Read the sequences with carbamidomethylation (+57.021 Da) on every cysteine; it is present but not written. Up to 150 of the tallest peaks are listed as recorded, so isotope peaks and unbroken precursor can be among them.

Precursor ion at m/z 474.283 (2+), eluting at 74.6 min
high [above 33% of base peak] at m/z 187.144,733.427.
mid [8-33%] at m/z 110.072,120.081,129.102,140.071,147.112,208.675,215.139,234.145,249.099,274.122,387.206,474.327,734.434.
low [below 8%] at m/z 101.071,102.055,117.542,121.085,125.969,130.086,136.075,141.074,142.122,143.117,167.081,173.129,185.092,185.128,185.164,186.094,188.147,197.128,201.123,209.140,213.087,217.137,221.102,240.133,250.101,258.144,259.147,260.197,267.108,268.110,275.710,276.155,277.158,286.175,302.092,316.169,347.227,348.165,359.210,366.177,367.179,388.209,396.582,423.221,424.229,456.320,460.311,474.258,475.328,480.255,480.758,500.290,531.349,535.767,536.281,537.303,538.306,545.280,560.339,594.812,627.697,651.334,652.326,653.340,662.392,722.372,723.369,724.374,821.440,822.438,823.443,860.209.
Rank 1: TIAMALISK (secure, 99%)
Mods: none
Molecular formula: C42H78N10O12S
Monoisotopic mass: 946.5521 Da
Source protein: phosphoenolpyruvate--glycerone phosphotransferase (BSQ49_10420, A0A3S6QS47)
Location: 67-75
Measured neutral mass: 946.551 Da
Order not shown by the fragments: T1-I2
Matched peaks:
187.144: a2
733.427: y7
215.139: b2
387.206: internal IAMA
147.112: y1
734.434: y7+i
129.102: y1-18
274.122: internal AMA
234.145: y2
531.349: y5
130.086: y1-17
662.392: y6
188.147: a2+i
347.227: y3
201.123: internal IS
286.175: b3
460.311: y4
316.169: internal IAM
173.129: internal IS-28
388.209: internal IAMA+i
197.128: b2-18
185.128: internal IA
Likely interfering peptide: ETVEHVADLFEK, 3+, precursor 472.90. Ions: y2 276.155, y3 423.221, y5 651.334, y6 722.372, y7 821.440

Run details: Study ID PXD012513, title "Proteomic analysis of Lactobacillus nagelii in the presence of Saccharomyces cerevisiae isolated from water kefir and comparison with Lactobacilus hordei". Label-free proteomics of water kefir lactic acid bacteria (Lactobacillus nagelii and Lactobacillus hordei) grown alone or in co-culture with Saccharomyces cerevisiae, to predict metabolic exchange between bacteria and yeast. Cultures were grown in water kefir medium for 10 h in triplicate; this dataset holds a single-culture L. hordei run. Conditions of this sample: organism: Liquorilactobacillus hordei; strain: TMW 1.1822; material: whole culture cells; treatment: none (single culture); time: 10 hour; medium: water kefir medium. Protein digestion was performed with trypsin. Instrument used: Q Exactive HF. Fragmentation used: HCD.